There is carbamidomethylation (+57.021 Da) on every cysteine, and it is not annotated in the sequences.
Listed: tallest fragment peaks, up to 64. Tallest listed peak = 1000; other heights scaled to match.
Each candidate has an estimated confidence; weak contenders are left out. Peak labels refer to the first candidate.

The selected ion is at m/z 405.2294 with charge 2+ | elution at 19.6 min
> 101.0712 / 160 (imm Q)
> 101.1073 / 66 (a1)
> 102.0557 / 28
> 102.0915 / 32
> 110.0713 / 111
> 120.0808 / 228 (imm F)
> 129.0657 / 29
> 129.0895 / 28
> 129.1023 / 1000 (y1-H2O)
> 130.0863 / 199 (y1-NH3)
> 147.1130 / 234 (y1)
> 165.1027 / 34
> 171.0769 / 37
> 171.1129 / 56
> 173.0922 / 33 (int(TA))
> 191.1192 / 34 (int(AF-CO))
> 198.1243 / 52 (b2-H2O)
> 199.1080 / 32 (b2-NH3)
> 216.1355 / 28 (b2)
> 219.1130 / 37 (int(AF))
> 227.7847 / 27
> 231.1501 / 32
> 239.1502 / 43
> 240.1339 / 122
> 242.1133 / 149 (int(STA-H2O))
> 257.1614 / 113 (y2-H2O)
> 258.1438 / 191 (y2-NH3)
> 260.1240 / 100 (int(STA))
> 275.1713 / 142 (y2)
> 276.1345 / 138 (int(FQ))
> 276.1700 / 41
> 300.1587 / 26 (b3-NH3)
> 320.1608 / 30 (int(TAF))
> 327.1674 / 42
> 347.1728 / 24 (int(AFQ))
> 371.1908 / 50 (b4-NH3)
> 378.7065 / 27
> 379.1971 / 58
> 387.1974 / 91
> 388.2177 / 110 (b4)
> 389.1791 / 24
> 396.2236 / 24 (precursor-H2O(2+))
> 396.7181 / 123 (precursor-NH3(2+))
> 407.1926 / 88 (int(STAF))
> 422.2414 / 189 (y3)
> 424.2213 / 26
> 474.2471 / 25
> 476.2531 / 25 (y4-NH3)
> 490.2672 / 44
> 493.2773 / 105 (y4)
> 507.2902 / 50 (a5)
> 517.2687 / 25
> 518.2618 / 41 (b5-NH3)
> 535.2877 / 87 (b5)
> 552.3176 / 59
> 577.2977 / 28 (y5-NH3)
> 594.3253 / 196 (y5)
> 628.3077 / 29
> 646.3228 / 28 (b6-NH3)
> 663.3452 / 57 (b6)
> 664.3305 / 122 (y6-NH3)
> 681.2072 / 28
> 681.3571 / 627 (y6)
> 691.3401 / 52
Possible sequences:
  KSTAFQK	confident
Modifications: none
Formula: C36H60N10O11
Error: -0.1 ppm
Intensity explained: 81%
Bond coverage: 6 of 6
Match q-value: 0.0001
Protein: Myosin-binding protein C, cardiac-type (Mybpc3, O70468)
Species: Mus musculus

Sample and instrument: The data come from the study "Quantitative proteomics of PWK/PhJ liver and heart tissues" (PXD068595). The material is from Mus musculus. Sample details: strain: PWK/PhJ; material: heart. Proteins were cut into peptides with trypsin. Fragmentation: HCD; instrument: Orbitrap Exploris 480.